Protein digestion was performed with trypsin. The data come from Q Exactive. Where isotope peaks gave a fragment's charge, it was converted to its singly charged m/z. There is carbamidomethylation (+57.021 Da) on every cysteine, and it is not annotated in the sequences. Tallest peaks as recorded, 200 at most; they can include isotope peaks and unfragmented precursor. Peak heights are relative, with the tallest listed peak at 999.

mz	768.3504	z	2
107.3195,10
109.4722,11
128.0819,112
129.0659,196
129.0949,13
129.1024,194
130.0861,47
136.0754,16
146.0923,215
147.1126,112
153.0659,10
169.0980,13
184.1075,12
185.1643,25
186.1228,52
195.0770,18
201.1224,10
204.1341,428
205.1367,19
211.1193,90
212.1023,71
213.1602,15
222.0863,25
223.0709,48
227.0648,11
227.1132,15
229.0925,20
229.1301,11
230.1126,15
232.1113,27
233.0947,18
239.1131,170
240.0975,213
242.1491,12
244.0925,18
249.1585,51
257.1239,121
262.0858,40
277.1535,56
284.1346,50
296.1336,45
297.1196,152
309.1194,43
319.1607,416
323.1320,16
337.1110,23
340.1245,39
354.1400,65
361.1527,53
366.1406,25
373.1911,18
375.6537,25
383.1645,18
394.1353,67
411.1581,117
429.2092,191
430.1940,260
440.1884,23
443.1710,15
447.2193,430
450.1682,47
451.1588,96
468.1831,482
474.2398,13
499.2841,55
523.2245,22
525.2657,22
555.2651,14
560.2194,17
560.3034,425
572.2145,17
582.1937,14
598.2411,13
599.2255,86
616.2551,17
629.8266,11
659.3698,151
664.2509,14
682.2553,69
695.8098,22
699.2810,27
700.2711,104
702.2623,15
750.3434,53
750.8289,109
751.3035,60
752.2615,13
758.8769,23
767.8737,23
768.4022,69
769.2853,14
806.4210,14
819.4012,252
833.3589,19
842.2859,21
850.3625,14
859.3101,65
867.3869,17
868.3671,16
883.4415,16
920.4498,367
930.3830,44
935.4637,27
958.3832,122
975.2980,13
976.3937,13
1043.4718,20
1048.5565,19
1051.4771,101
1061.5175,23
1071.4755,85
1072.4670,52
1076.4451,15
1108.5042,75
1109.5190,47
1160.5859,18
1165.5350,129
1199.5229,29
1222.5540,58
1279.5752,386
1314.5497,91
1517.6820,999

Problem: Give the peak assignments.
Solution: {"147.1126": "y(1) +K", "204.1341": "y(2) +G", "319.1607": "y(3) +D", "447.2193": "y(4) +Q", "560.3034": "y(5) +I", "659.3698": "y(6) +V", "819.4012": "y(7) +C", "920.4498": "y(8) +T", "1108.5042": "y(10) +GM", "1165.5350": "y(11) +G", "1222.5540": "y(12) +G", "1279.5752": "y(13) +G", "257.1239": "b(2) +QQ", "616.2551": "b(7)", "976.3937": "b(10) +TCV", "129.1024": "y(1)-H2O", "130.0861": "y(1)-NH3", "186.1228": "y(2)-H2O", "429.2092": "y(4)-H2O", "430.1940": "y(4)-NH3", "695.8098": "y(14)-NH3++", "239.1131": "b(2)-H2O", "240.0975": "b(2)-NH3", "296.1336": "b(3)-H2O", "297.1196": "b(3)-NH3", "354.1400": "b(4)-NH3", "411.1581": "b(5)-NH3", "468.1831": "b(6)-NH3", "598.2411": "b(7)-H2O", "599.2255": "b(7)-NH3", "699.2810": "b(8)-H2O", "700.2711": "b(8)-NH3", "859.3101": "b(9)-H2O", "958.3832": "b(10)-H2O", "1071.4755": "b(11)-H2O", "1199.5229": "b(12)-H2O", "1314.5497": "b(13)-H2O", "229.1301": "a(2)", "185.1643": "internal VI-CO", "213.1602": "internal VI", "229.0925": "internal GGGG", "233.0947": "internal MT", "242.1491": "internal IQ", "244.0925": "internal QD", "262.0858": "internal TC", "361.1527": "internal TCV", "373.1911": "internal CVI", "474.2398": "internal TCVI", "205.1367": "y(2) iso1"}

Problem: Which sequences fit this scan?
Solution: QQGGGGMTCVIQDGK
P(correct): 99%